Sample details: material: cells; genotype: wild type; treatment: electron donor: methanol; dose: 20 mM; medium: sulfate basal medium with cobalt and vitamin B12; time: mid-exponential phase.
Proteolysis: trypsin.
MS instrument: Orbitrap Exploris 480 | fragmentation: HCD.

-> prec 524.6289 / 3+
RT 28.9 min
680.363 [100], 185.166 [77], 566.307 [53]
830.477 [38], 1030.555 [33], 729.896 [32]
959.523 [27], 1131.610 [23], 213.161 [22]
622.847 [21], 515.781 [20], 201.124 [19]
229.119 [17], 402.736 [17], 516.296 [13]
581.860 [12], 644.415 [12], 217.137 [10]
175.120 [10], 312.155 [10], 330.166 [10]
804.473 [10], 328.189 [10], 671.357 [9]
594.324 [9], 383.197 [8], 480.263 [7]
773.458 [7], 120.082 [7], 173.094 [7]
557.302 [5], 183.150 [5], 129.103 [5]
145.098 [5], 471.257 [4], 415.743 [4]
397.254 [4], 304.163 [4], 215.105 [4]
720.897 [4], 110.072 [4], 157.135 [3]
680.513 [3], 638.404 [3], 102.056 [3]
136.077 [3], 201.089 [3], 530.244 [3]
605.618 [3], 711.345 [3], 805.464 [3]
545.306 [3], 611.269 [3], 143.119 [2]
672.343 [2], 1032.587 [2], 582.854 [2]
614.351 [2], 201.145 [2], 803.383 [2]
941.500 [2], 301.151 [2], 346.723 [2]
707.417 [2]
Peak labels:
- y1 +R, 175.120
- y2 +E, 304.163
- y5 +KLV, 644.415
- y6 +E, 773.458
- y7 +G, 830.477
- y7++, 415.743
- y8 +E, 959.523
- y8++, 480.263
- y9 +A, 1030.555
- y9++, 515.781
- y10 +T, 1131.610
- y10++, 566.307
- y11++ +L, 622.847
- y12++ +D, 680.363
- y13++ +V, 729.896
- b2 +IV, 213.161
- b3 +D, 328.189
- y8-H2O, 941.500
- y8-H2O++, 471.257
- y10-H2O++, 557.302
- y12-H2O++, 671.357
- y13-H2O++, 720.897
- a2, 185.166
- internal-TA-CO, 145.098
- internal-TA, 173.094
- internal-AE, 201.089
- internal-DL-CO, 201.124
- internal-VD, 215.105
- internal-DL, 229.119
- internal-DLT-H2O, 312.155
- internal-DLT, 330.166
- imm(E), 102.056
Ranking:
  IVDLTAEGEKLVER (0.99)
Mods: none
Share of listed intensity explained: 79%
Bond coverage: 11 of 13
Neutral mass: 1570.865 Da
Order not fixed by the main ion series: K10-V12